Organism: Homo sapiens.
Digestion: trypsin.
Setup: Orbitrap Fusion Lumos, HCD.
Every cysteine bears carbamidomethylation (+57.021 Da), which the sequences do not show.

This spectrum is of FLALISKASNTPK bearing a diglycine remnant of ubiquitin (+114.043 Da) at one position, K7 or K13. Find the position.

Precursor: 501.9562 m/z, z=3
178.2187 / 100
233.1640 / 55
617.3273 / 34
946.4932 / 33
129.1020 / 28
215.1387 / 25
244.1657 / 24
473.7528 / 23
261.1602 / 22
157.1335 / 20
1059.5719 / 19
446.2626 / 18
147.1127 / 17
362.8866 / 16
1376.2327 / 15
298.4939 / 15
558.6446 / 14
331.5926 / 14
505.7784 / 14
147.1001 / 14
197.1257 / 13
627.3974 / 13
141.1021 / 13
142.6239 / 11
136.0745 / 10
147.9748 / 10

K7, not K13, is consistent with y1 at 147.1127, y2 at 244.1657 and y6 at 617.3273. FLALISK(+114.04)ASNTPK, with K7 as the site.

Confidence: confident
Explained peaks:
  147.11 y1
  244.17 y2
  617.33 y6
  946.49 y8
  473.75 y8++
  1059.57 y9
  261.16 b2
  129.10 y1-H2O
  627.40 b6-H2O
  233.16 a2